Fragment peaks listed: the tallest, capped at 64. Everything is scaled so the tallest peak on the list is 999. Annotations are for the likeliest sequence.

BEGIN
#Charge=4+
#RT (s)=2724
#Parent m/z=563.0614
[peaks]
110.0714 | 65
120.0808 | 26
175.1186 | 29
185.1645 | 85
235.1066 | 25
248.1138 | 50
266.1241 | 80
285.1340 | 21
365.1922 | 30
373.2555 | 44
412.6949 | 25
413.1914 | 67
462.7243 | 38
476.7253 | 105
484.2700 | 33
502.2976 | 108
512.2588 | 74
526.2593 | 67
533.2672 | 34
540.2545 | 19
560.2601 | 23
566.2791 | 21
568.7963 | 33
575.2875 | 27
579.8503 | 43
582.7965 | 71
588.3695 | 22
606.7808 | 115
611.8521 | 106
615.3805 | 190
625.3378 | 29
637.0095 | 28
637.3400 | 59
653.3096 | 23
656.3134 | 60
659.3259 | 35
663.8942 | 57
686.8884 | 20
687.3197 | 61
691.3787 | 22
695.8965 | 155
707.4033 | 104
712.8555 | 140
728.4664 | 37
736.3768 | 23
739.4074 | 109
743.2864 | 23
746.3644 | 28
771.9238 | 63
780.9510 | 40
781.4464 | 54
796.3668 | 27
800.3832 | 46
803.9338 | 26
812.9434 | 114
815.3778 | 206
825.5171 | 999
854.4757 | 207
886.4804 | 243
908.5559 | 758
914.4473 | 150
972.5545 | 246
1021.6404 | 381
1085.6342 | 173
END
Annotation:
imm(H) 110.0714
imm(F) 120.0808
y1 175.1186
a2 185.1645
internal-FS 235.1066
internal-GAH 266.1241
internal-HF 285.1340
internal-VGAH 365.1922
y3 373.2555
internal-GAHF 413.1914
y4 502.2976
y10-CH4SO++ 579.8503
b11++ 582.7965
y10++ 611.8521
y5 615.3805
y16+++ 637.0095
y16+++ isotope 637.3400
y12-CH4SO++ 663.8942
y12-H2O++ 686.8884
y12++ 695.8965
b13++ 712.8555
y6 728.4664
y13++ 739.4074
y14-CH4SO++ 780.9510
y14-CH4SO++ isotope 781.4464
y14-H2O++ 803.9338
y14++ 812.9434
y7 825.5171
y15-CH4SO++ 854.4757
y15++ 886.4804
y8-CH4SO 908.5559
y8 972.5545
y9-CH4SO 1021.6404
y9 1085.6342
Sequences that fit: {"LVGAHFFSPAHIM(+15.99)PLLEVVR": "99%"}
Monoisotopic mass: 2248.2191 Da
Error: -1.1 ppm
Explained intensity: 75%
Backbone bonds with an ion: 14 of 19
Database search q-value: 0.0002
Precursor neutral mass: 2248.216 Da

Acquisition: The sample material stems from Polytomella sp. SAG 198.80. Conditions of this sample: strain: SAG 198.80; material: cells; medium: HBP medium with butyrate (1 gC/L); time: exponential growth phase. Digestion enzyme: trypsin. Note that the instrument was Q Exactive HF.